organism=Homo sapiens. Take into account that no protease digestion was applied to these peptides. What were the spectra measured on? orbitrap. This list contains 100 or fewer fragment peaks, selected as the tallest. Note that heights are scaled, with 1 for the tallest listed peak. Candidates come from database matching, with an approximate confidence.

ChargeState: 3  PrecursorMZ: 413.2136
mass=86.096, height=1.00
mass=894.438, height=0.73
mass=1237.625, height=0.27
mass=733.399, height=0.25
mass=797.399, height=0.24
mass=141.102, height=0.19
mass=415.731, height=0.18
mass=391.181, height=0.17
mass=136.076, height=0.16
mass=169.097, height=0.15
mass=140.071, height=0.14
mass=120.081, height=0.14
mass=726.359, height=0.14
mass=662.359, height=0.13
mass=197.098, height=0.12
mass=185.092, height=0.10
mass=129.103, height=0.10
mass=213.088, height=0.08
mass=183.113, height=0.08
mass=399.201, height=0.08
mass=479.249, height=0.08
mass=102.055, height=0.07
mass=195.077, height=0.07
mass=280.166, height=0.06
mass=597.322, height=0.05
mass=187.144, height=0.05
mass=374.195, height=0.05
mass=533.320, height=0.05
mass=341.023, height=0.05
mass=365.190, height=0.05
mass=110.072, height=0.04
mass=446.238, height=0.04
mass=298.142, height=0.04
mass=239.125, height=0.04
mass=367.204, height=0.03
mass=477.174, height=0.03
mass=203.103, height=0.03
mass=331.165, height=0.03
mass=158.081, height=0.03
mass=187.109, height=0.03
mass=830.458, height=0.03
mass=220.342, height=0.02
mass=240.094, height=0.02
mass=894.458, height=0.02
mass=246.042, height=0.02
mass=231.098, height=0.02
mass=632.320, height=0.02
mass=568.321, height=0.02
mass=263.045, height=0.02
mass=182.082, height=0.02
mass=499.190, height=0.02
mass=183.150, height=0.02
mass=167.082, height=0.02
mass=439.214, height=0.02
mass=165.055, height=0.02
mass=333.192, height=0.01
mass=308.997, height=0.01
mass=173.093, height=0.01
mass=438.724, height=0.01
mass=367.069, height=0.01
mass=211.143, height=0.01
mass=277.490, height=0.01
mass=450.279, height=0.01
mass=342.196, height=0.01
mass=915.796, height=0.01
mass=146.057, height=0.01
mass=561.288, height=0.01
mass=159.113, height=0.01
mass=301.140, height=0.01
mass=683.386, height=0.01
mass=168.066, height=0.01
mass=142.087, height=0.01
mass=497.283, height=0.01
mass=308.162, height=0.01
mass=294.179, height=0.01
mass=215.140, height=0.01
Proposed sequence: ETLPAEM[+15.9949]RKF [0.99]
Modified residues: oxidation on M7; Calculated monoisotopic mass: 1236.6173 Da; Intensity explained: 46%; Bonds covered: 7 of 9; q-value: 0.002; From protein: Inositol hexakisphosphate kinase 2 (IP6K2, Q9UHH9); Taxon: Homo sapiens; Neutral mass: 1236.619 Da; Order not fixed by the main ion series: E1-T2, K9-F10
Peak assignments: imm L/I 86.096 | a1 102.055 | imm F 120.081 | a2 203.103 | b2-H2O 213.088 | b2 231.098 | y2 294.179 | internal PAE 298.142 | y6-CH4SO²⁺ 367.204 | y6²⁺ 399.201 | y7-H2O²⁺ 438.724 | y7-NH3²⁺ 439.214 | y3 450.279 | y4-CH4SO 533.320 | y4 597.322 | y5-CH4SO 662.359 | y5 726.359 | y6-CH4SO 733.399 | y6 797.399 | y7 894.458 | precursor 1237.625